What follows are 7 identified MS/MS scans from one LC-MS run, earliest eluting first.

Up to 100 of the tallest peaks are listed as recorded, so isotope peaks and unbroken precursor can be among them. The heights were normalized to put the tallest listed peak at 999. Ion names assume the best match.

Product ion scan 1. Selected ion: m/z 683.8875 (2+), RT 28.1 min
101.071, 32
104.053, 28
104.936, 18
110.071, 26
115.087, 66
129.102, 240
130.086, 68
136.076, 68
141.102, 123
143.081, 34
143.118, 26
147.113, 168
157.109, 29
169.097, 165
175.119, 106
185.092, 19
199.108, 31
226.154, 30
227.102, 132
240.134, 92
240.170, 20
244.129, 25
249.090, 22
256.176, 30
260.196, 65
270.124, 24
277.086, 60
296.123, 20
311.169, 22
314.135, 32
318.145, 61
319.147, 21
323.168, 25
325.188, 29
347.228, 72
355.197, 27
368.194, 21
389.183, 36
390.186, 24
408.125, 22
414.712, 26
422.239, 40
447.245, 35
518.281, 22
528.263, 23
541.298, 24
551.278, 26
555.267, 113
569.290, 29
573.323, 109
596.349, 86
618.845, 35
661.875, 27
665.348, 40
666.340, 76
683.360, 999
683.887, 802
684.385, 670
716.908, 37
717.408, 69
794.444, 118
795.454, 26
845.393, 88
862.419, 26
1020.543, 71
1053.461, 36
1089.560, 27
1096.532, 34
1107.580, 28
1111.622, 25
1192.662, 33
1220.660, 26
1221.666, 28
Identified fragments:
147.113: y_1 +K
260.196: y_2 +L
347.228: y_3 +S
573.323: y_5 +PE
256.176: b_2 +RV
596.349: b_6
794.444: b_8 +PT
1020.543: b_10 +PE
1107.580: b_11 +S
1220.660: b_12 +L
129.102: y_1-H2O
130.086: y_1-NH3
1192.662: y_12-H2O
1089.560: b_11-H2O
683.887: precursor++
240.134: int. PAA
244.129: int. AAT
296.123: int. PES-H2O
314.135: int. PES
684.385: precursor++ 13C
795.454: b_8 13C
1221.666: b_12 13C
First choice: RVPAATPTPESLK - 99%
Precursor mass error: -0.9 ppm

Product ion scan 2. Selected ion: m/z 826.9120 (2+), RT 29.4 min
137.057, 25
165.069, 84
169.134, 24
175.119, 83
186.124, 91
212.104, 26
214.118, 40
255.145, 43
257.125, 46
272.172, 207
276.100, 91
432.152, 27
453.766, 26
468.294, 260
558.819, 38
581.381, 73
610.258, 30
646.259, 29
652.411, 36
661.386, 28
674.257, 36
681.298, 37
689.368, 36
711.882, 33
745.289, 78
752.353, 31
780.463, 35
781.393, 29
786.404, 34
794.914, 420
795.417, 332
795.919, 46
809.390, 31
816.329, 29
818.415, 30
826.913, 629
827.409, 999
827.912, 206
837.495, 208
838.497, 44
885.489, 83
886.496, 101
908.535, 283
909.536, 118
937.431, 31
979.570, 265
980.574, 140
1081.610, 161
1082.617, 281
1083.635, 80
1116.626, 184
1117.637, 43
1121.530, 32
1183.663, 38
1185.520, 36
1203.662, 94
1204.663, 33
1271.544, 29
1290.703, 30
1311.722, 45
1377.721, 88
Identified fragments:
175.119: y_1 +R
272.172: y_2 +P
468.294: y_4 +PV
581.381: y_5 +L
652.411: y_6 +A
780.463: y_8 +GA
837.495: y_9 +G
908.535: y_10 +A
979.570: y_11 +A
1116.626: y_12 +H
558.819: y_12++
1203.662: y_13 +S
1290.703: y_14 +S
1377.721: y_15 +S
689.368: y_15++
276.100: b_2 +M(ox)Q
674.257: b_6
745.289: b_7 +A
816.329: b_8 +A
1185.520: b_13
255.145: y_2-NH3
212.104: b_2-CH4SO
432.152: b_4-H2O
610.258: b_6-CH4SO
681.298: b_7-CH4SO
1121.530: b_13-CH4SO
646.259: a_6
794.914: precursor-CH4SO++
826.913: precursor++
257.125: int. AAGG
795.417: precursor-CH4SO++ 13C
795.919: precursor-CH4SO++ 13C2
827.409: precursor++ 13C
827.912: precursor++ 13C2
838.497: y_9 13C
909.536: y_10 13C
980.574: y_11 13C
1117.637: y_12 13C
1204.663: y_13 13C
First choice: M(ox)QSSSHAAGGAALPVPR - 99%
Precursor mass error: -0.4 ppm

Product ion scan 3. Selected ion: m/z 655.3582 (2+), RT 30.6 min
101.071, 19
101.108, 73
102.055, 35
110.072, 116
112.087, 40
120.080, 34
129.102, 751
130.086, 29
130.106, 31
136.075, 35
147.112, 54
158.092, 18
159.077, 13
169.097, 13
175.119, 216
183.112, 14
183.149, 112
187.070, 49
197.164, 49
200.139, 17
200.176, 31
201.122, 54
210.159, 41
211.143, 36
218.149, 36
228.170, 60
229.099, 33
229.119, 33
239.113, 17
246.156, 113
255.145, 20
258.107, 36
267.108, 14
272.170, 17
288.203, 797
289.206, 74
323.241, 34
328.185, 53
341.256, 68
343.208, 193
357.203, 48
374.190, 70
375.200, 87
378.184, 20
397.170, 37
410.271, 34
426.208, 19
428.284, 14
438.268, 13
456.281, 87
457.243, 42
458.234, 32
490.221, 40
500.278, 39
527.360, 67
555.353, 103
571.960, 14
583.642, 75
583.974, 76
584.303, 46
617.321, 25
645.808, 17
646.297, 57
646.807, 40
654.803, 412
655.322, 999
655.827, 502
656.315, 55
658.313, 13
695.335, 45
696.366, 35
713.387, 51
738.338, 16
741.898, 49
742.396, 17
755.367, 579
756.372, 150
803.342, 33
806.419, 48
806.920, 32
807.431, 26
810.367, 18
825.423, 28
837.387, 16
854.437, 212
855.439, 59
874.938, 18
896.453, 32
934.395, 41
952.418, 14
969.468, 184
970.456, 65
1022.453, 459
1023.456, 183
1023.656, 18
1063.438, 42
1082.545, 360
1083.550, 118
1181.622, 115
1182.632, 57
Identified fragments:
175.119: y_1 +R
272.170: y_2 +P
343.208: y_3 +A
458.234: y_4 +D
658.313: y_6 +AE
755.367: y_7 +P
378.184: y_7++
854.437: y_8 +V
969.468: y_9 +D
1082.545: y_10 +L
1181.622: y_11 +V
228.170: b_2 +KV
341.256: b_3 +L
456.281: b_4 +D
555.353: b_5 +V
158.092: y_1-NH3
255.145: y_2-NH3
738.338: y_7-NH3
952.418: y_9-NH3
210.159: b_2-H2O
211.143: b_2-NH3
323.241: b_3-H2O
438.268: b_4-H2O
101.108: a_1
200.176: a_2
428.284: a_4
328.185: int. VLD
102.055: imm(E)
112.087: imm(R-NH3)
756.372: y_7 13C
855.439: y_8 13C
1083.550: y_10 13C
1182.632: y_11 13C
First choice: KVLDVPAEDAPR - 99%
Precursor mass error: -1.5 ppm

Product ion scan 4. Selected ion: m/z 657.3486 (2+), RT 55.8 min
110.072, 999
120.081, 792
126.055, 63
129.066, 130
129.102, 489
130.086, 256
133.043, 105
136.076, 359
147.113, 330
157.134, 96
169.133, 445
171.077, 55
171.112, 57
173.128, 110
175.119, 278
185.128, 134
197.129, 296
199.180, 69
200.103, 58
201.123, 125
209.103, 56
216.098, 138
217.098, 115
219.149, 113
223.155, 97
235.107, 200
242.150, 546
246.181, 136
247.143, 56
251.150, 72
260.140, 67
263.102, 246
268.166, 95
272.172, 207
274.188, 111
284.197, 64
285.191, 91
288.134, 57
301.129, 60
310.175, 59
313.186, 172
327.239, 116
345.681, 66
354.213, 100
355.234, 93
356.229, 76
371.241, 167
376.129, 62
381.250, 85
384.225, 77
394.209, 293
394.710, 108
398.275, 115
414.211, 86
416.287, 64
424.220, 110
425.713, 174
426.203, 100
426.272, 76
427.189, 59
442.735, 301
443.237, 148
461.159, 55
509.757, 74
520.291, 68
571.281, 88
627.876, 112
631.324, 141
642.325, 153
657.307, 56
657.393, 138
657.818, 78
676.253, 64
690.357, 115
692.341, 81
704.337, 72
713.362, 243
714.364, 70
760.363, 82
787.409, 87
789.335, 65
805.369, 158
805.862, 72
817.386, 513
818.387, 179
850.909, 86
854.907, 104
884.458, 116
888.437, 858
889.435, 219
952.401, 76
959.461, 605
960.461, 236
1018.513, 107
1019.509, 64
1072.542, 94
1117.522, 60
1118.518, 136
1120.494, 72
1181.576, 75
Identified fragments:
175.119: y_1 +R
274.188: y_2 +V
371.241: y_3 +P
631.324: y_5 +ME
760.363: y_6 +E
817.386: y_7 +G
959.461: y_9 +AA
1072.542: y_10 +L
129.066: b_2 +AG
242.150: b_3 +L
355.234: b_4 +L
426.272: b_5 +A
354.213: y_3-NH3
327.239: a_4
398.275: a_5
200.103: int. AAG
284.197: int. GLL
313.186: int. LAAG
818.387: y_7 13C
960.461: y_9 13C
First choice: AGLLAAGEMEPVR - 99%
Precursor mass error: +1.3 ppm

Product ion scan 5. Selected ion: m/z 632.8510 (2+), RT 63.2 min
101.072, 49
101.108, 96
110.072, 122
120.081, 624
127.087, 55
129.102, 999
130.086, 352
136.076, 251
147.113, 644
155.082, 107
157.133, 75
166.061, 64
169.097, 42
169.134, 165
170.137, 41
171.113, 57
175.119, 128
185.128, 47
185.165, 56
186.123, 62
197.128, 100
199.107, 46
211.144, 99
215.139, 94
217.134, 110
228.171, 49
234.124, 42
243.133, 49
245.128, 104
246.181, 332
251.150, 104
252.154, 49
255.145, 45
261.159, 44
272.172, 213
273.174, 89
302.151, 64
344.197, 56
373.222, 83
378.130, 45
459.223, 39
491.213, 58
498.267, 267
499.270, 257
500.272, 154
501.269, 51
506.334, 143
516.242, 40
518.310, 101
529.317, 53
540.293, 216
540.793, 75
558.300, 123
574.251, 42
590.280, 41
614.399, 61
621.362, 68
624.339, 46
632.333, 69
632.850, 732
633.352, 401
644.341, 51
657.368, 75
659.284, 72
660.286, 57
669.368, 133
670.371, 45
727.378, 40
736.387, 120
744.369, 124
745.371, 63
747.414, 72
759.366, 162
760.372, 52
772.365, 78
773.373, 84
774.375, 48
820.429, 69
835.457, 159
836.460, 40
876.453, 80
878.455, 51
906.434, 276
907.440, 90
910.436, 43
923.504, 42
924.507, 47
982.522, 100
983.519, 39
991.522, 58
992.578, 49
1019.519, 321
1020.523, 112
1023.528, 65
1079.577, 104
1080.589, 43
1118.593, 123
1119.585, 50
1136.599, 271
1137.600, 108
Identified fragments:
147.113: y_1 +K
246.181: y_2 +V
506.334: y_4 +FL
621.362: y_5 +D
736.387: y_6 +D
835.457: y_7 +V
982.522: y_8 +F
1079.577: y_9 +P
540.293: y_9++
1136.599: y_10 +G
186.123: b_2 +KG
529.317: b_5 +PFV
644.341: b_6 +D
759.366: b_7 +D
906.434: b_8 +F
1019.519: b_9 +L
1118.593: b_10 +V
129.102: y_1-H2O
130.086: y_1-NH3
228.171: y_2-H2O
169.097: b_2-NH3
101.108: a_1
991.522: a_9
624.339: precursor-NH3++
632.850: precursor++
127.087: int. GP-CO
155.082: int. GP
217.134: int. PF-CO
245.128: int. PF
261.159: int. FL
302.151: int. GPF
344.197: int. PFV
378.130: int. DDF
459.223: int. PFVD
491.213: int. DDFL
574.251: int. PFVDD
120.081: imm(F)
540.793: y_9++ 13C
633.352: precursor++ 13C
760.372: b_7 13C
836.460: y_7 13C
907.440: b_8 13C
983.519: y_8 13C
1020.523: b_9 13C
1080.589: y_9 13C
1137.600: y_10 13C
First choice: KGPFVDDFLVK - 99%
Precursor mass error: +0.9 ppm

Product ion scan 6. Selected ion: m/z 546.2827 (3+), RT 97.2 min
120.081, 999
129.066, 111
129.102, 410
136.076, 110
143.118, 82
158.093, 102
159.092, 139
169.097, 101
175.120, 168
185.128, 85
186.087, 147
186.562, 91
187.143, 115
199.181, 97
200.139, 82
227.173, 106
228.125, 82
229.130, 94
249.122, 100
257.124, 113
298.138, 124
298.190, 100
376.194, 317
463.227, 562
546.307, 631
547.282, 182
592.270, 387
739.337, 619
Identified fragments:
175.120: y_1 +R
376.194: y_4 +GSG
463.227: y_5 +S
592.270: y_6 +E
739.337: y_7 +F
129.066: b_2 +GA
186.087: b_3 +G
257.124: b_4 +A
158.093: a_3
229.130: a_4
185.128: int. AL
120.081: imm(F)
First choice: GAGALSALASVFESGSGR - 90%
Precursor mass error: +2.8 ppm

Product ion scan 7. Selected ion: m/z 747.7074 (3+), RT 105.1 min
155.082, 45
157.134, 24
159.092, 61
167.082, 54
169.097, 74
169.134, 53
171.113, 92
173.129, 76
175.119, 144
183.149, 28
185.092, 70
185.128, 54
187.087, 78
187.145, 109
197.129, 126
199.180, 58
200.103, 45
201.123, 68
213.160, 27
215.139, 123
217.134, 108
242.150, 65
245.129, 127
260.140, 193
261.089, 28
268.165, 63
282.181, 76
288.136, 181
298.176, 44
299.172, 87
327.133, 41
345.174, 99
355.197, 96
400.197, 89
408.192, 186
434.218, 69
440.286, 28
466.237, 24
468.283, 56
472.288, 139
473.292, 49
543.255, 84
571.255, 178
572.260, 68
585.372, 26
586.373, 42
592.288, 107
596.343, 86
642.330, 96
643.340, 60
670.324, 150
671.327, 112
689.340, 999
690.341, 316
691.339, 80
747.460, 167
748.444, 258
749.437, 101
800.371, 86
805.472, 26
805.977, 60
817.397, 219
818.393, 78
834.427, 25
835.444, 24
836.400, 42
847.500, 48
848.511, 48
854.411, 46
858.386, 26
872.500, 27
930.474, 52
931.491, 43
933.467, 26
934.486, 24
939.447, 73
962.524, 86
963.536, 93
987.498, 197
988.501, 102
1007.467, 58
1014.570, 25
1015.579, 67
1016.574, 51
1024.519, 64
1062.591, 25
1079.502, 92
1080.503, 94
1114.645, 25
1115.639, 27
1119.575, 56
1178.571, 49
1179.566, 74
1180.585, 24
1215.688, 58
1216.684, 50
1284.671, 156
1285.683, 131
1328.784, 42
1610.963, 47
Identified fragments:
175.119: y_1 +R
434.218: y_4 +GAM
592.288: y_6 +GT
689.340: y_7 +P
345.174: y_7++
817.397: y_8 +Q
930.474: y_9 +I
987.498: y_10 +G
1284.671: y_13 +PSI
288.136: b_2 +TW
858.386: b_6
800.371: y_8-NH3
400.197: y_8-H2O++
939.447: b_7-H2O
260.140: a_2
298.176: int. PSI
299.172: int. GIQ
355.197: int. PSIG
408.192: int. PFY
468.283: int. PSIGI
571.255: int. PFYY
596.343: int. PSIGIQ
670.324: int. PFYYV
159.092: imm(W)
572.260: int. PFYY 13C
671.327: int. PFYYV 13C
690.341: y_7 13C
691.339: y_7 13C2
818.393: y_8 13C
988.501: y_10 13C
1285.683: y_13 13C
First choice: TWPFYYVPSIGIQPGTGAMR - 99%
Precursor mass error: -3.8 ppm

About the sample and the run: The sample was prepared from Myxococcus xanthus DK 1622. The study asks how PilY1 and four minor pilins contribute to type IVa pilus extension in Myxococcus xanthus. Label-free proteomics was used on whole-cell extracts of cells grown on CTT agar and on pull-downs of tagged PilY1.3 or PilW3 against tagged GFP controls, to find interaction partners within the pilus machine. Sample conditions: strain: DK1622 derivative. Enzymatic digestion was performed using trypsin. Data acquired on Q Exactive.